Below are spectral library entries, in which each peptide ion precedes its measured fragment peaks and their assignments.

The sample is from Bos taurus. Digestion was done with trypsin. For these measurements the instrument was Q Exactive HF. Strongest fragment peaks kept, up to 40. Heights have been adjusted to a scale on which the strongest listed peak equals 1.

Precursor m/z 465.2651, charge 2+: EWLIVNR
• 70.066 ... 0.168
• 72.081 ... 0.225 "imm V"
• 84.045 ... 0.075 "imm E-H2O"
• 84.081 ... 0.076
• 86.097 ... 1.000 "imm L/I"
• 102.055 ... 0.073 "a1"
• 110.071 ... 0.085
• 120.081 ... 0.079
• 129.102 ... 0.153
• 130.065 ... 0.076
• 136.075 ... 0.092
• 143.118 ... 0.037
• 147.113 ... 0.059
• 157.061 ... 0.110
• 157.097 ... 0.095
• 159.112 ... 0.043
• 173.129 ... 0.052
• 175.119 ... 0.175 "y1"
• 183.114 ... 0.038
• 183.149 ... 0.035
• 187.086 ... 0.050
• 199.180 ... 0.083 "LI-CO internal"
• 201.124 ... 0.112
• 212.972 ... 0.113
• 215.139 ... 0.051
• 227.174 ... 0.038 "LI internal"
• 228.133 ... 0.043
• 270.123 ... 0.087
• 288.134 ... 0.094 "a2"
• 289.161 ... 0.081 "y2"
• 298.117 ... 0.114 "b2-H2O"
• 316.128 ... 0.049 "b2"
• 351.690 ... 0.082
• 371.200 ... 0.044 "y3-NH3"
• 388.231 ... 0.402 "y3"
• 411.203 ... 0.091 "b3-H2O"
• 492.240 ... 0.047
• 501.315 ... 0.303 "y4"
• 530.350 ... 0.041
• 614.399 ... 0.255 "y5"
Confidence: 0.99

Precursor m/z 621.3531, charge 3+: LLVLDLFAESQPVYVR
• 129.103 ... 0.132
• 136.076 ... 0.204 "imm Y"
• 159.091 ... 0.066
• 169.134 ... 0.081
• 173.092 ... 0.063 "AE-CO internal"
• 173.129 ... 0.075
• 175.119 ... 0.251 "y1"
• 185.165 ... 0.084
• 191.119 ... 0.064
• 199.180 ... 0.323 "a2"
• 201.086 ... 0.086 "AE internal"
• 201.123 ... 0.073 "LD-CO internal"
• 216.099 ... 0.099 "SQ internal"
• 217.134 ... 0.105
• 227.175 ... 0.227 "b2"
• 229.118 ... 0.086 "LD internal"
• 245.129 ... 0.120
• 261.159 ... 0.081 "LF internal"
• 303.564 ... 0.129
• 317.190 ... 0.147 "y5++"
• 326.243 ... 0.068 "b3"
• 328.187 ... 0.097 "VLD internal"
• 387.225 ... 0.074
• 437.249 ... 0.103 "y3"
• 441.270 ... 0.061 "LVLD internal"
• 444.223 ... 0.067
• 522.299 ... 0.119
• 536.323 ... 0.066 "y4"
• 554.357 ... 0.066 "b5"
• 593.340 ... 0.120
• 603.813 ... 0.064
• 633.372 ... 1.000 "y5"
• 737.353 ... 0.064
• 740.404 ... 0.234
• 744.403 ... 0.072 "y6-NH3"
• 773.442 ... 0.336
• 848.462 ... 0.177 "y7"
• 849.452 ... 0.075
• 977.512 ... 0.078 "y8"
• 1048.541 ... 0.116 "y9"
Confidence: 0.99

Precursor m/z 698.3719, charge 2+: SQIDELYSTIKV
• 101.071 ... 0.040 "imm Q"
• 105.066 ... 0.357
• 120.081 ... 0.035
• 129.102 ... 0.241
• 136.076 ... 0.052 "imm Y"
• 173.128 ... 0.060
• 175.119 ... 0.048
• 181.061 ... 0.155
• 183.113 ... 0.070
• 188.103 ... 0.054 "a2"
• 198.087 ... 0.051 "b2-H2O"
• 199.071 ... 0.111 "b2-NH3"
• 200.103 ... 0.044
• 201.123 ... 0.099
• 216.098 ... 1.000 "b2"
• 242.186 ... 0.042 "IK internal"
• 245.077 ... 0.034 "DE internal"
• 246.181 ... 0.191 "y2"
• 254.150 ... 0.047
• 284.161 ... 0.054
• 301.150 ... 0.035
• 329.181 ... 0.072 "b3"
• 358.161 ... 0.095 "IDE internal"
• 359.265 ... 0.038 "y3"
• 460.313 ... 0.044 "y4"
• 521.222 ... 0.038 "DELY internal"
• 547.344 ... 0.108 "y5"
• 684.403 ... 0.436
• 691.287 ... 0.037
• 710.406 ... 0.115 "y6"
• 797.487 ... 0.236
• 804.377 ... 0.043
• 823.492 ... 0.063 "y7"
• 910.567 ... 0.115
• 952.531 ... 0.080 "y8"
• 997.603 ... 0.236
• 1067.559 ... 0.249 "y9"
• 1125.664 ... 0.038
• 1180.644 ... 0.248 "y10"
• 1196.688 ... 0.043
Confidence: 0.99

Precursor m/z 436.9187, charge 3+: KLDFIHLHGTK
• 110.072 ... 1.000 "imm H"
• 113.071 ... 0.089
• 120.081 ... 0.344 "imm F"
• 129.102 ... 0.783 "y1-H2O"
• 130.086 ... 0.192 "y1-NH3"
• 131.081 ... 0.142 "GT-CO internal"
• 136.076 ... 0.133
• 147.113 ... 0.294 "y1"
• 159.077 ... 0.120 "GT internal"
• 175.119 ... 0.342
• 183.149 ... 0.123
• 187.107 ... 0.214
• 195.087 ... 0.080 "HG internal"
• 197.165 ... 0.113
• 211.144 ... 0.071
• 212.966 ... 0.234
• 229.118 ... 0.125 "LD internal"
• 235.108 ... 0.095
• 257.652 ... 0.404
• 302.160 ... 0.080
• 304.160 ... 0.087
• 305.181 ... 0.165 "y3"
• 322.186 ... 0.224
• 346.695 ... 0.165 "y6++"
• 368.695 ... 0.081
• 376.188 ... 0.097 "LDF internal"
• 383.200 ... 0.085
• 417.244 ... 0.135
• 431.246 ... 0.264 "precursor-NH3+++"
• 442.239 ... 0.201 "y4"
• 476.771 ... 0.116 "y8++"
• 514.297 ... 0.536
• 534.289 ... 0.196 "y9++"
• 534.784 ... 0.160
• 555.321 ... 0.136 "y5"
• 562.279 ... 0.068
• 590.827 ... 0.180 "y10++"
• 608.173 ... 0.124
• 666.845 ... 0.078
• 692.382 ... 0.245 "y6"
Confidence: 0.99